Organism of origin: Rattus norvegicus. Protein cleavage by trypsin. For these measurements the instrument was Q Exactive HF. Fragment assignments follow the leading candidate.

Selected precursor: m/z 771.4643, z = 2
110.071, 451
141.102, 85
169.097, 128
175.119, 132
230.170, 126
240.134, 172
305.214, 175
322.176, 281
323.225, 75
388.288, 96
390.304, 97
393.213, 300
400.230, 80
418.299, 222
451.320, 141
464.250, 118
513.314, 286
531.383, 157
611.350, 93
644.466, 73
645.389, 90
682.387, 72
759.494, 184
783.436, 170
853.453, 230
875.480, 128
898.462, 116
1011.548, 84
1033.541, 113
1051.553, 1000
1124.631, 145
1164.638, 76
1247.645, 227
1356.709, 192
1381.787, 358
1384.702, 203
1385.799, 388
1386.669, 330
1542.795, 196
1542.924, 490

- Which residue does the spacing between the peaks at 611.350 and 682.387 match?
  The gap comes to 71.037. The residue that fits is alanine (A), residue mass 71.037.

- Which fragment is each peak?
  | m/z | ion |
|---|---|
| 451.320 | y1 +K[+304.2071] |
| 611.350 | y2 +C[+57.0215] |
| 682.387 | y3 +A |
| 783.436 | y4 +T |
| 898.462 | y5 +D |
| 1011.548 | y6 +L |
| 1124.631 | y7 +L |
| 418.299 | b1 +[+304.2071]-I |
| 531.383 | b2 +L |
| 644.466 | b3 +L |
| 759.494 | b4 +D |
| 390.304 | a1 |
| 305.214 | whole tag |

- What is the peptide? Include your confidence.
  [+304.2071]-ILLDTAC[+57.0215]K[+304.2071]
Estimated confidence: very strong, 99%